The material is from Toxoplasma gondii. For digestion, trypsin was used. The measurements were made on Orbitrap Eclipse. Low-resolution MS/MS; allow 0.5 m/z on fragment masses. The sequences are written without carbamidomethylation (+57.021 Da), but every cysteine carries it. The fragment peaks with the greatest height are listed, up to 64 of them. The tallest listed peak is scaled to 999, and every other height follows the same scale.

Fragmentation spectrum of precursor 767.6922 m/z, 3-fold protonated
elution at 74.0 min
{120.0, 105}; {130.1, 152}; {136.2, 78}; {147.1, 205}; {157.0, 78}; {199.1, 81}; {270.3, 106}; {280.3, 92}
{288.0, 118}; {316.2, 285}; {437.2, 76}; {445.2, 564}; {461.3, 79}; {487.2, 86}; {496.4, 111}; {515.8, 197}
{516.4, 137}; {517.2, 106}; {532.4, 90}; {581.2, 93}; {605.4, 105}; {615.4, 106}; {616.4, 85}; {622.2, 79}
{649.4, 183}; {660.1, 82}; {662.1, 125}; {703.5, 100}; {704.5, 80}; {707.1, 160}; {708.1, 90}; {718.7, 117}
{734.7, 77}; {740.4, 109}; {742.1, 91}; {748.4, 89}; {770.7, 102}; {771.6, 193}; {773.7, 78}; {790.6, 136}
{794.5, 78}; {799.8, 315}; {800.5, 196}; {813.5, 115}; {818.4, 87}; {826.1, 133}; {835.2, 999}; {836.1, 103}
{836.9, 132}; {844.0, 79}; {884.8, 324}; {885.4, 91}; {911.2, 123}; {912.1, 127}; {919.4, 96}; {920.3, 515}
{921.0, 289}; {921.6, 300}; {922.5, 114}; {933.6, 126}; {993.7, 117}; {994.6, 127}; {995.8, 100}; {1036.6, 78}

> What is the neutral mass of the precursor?
It is 2300.055 Da, since (m/z − 1.00728) × 3 gives that value.

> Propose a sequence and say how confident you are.
EWM[Oxidation]AVAGQDNFDGFRLEATK, very high, 99%

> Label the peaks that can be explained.
imm F	120.0
y1-NH3	130.1
y1	147.1
b2	316.2
b3-H2O or b8^2+	445.2
y8^2+	461.3
a5	605.4
b5-H2O	615.4
y11^2+	649.4
y12^2+	707.1
y14^2+	799.8
y15^2+	835.2
y16^2+	884.8
y17^2+	920.3
y8	921.6
y8 iso1	922.5
y18^2+	993.7
y9	1036.6

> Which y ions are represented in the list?
y1, y8, y9, y11, y12, y14, y15, y16, y17 and y18.

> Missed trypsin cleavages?
Uncut after R15; total 1.